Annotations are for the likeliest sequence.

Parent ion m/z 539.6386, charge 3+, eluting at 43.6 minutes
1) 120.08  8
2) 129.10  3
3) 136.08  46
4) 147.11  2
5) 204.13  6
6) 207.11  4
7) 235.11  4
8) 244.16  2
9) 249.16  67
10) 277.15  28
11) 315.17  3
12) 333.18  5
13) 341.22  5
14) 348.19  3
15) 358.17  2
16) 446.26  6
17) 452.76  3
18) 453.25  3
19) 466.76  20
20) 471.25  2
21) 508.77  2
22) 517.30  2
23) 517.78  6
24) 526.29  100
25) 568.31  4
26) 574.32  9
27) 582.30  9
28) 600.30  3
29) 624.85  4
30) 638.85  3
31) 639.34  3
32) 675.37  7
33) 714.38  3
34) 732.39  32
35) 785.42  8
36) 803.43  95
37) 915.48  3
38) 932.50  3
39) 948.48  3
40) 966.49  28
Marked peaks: -
Match: not identified
Precursor neutral mass: 1615.894 Da
Several fragments fit a peptide of similar m/z: IYAGTGALEGK (2+), giving y1 147.11, y2 204.13, b2 277.15, y3 333.18, b3 348.19, y4 446.26, y5 517.30, y6 574.32, y7 675.37, y8 732.39, y9 803.43, y10 966.49

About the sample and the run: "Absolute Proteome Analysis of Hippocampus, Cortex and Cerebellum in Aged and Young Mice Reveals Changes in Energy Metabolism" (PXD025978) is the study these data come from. Sample organism: Mus musculus. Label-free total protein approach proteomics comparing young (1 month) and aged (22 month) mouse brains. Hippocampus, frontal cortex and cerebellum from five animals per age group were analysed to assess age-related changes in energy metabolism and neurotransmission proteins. Experimental condition: strain: C57BL/10J; extract: SDS lysate, MED FASP LysC and trypsin digest. The protease here was trypsin. Run on Q Exactive HF, fragmented with HCD.